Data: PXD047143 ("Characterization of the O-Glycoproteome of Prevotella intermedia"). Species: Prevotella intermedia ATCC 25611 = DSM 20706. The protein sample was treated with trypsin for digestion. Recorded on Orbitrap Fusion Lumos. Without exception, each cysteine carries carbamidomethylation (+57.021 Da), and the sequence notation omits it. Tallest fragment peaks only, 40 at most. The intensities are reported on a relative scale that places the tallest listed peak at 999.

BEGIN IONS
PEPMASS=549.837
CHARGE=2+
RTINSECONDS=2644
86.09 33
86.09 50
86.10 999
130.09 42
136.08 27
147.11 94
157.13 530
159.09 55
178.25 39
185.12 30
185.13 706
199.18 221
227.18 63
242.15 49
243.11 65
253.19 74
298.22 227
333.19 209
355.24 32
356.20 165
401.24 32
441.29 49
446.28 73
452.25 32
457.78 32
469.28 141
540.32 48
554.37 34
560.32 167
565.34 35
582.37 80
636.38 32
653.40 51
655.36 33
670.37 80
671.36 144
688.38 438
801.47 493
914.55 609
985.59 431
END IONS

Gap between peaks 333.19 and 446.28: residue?
The distance between the peaks is 113.09, which fits the residue mass of leucine or isoleucine (L/I), 113.08.

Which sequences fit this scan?
  IALIQNIWK 99%

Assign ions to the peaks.
86.10 is immonium L/I; 130.09 is y1-NH3; 147.11 is y1; 157.13 is a2; 159.09 is immonium W; 185.13 is b2; 199.18 is internal LI-CO; 227.18 is internal LI; 242.15 is internal IQ; 243.11 is internal QN; 298.22 is b3; 333.19 is y2; 355.24 is internal LIQ; 356.20 is internal IQN; 401.24 is y6²⁺; 446.28 is y3; 457.78 is y7²⁺; 469.28 is internal LIQN; 560.32 is y4; 636.38 is b6-NH3; 653.40 is b6; 671.36 is y5-NH3; 688.38 is y5; 801.47 is y6; 914.55 is y7; 985.59 is y8

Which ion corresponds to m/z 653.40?
At m/z 653.40: b6, corresponding to the first 6 residues (IALIQN), charge 1+.

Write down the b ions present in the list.
b2, b3 and b6.

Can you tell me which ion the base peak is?
The annotation at m/z 86.10 is immonium L/I, which stands for the immonium ion of leucine or isoleucine.